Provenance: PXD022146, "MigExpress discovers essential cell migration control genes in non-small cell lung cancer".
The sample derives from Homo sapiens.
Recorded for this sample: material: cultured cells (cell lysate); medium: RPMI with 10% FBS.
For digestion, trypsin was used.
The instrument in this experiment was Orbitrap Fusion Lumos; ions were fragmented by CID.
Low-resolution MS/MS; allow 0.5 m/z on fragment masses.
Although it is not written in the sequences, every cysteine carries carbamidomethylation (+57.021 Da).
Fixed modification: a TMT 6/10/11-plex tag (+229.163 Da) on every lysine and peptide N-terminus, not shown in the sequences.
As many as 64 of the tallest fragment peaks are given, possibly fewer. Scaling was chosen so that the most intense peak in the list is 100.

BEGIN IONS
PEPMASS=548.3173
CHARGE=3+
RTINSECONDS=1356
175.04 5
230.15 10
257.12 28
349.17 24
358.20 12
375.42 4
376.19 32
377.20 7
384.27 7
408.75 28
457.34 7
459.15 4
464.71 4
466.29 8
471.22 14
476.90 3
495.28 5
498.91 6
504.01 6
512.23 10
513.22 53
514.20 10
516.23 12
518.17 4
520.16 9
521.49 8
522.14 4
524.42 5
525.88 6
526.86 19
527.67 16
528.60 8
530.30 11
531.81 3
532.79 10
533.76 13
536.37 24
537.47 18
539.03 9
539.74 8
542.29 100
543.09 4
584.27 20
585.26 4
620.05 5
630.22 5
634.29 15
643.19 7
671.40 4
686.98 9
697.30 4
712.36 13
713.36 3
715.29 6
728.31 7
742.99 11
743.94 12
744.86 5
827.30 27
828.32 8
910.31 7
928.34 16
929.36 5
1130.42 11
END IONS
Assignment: AGIIQDTW(+15.99)HK [probable]
PTMs: oxidation on W8
Monoisotopic mass: 1641.9244 Da
Error: +3.4 ppm
Source protein: Ribosome-binding protein 1 (RRBP1, Q9P2E9)
Order not shown by the fragments: A1-G2
Ions assigned:
prec-H2O+++	542.29
y2	513.22
y1	376.19
y2++	257.12
y4++	408.75
b6	827.30
b4	584.27
b7	928.34
b9++ or y8-H2O++	634.29
b3	471.22
b5	712.36
y6++	530.30
b8	1130.42
y2 isotope	514.20
y5++	466.29
b6 isotope	828.32
y8++	643.19
y1 isotope	377.20
y3	715.29
b7 isotope	929.36
y2-H2O	495.28
y3-H2O	697.30
b4 isotope	585.26
b7++	464.71
b5 isotope	713.36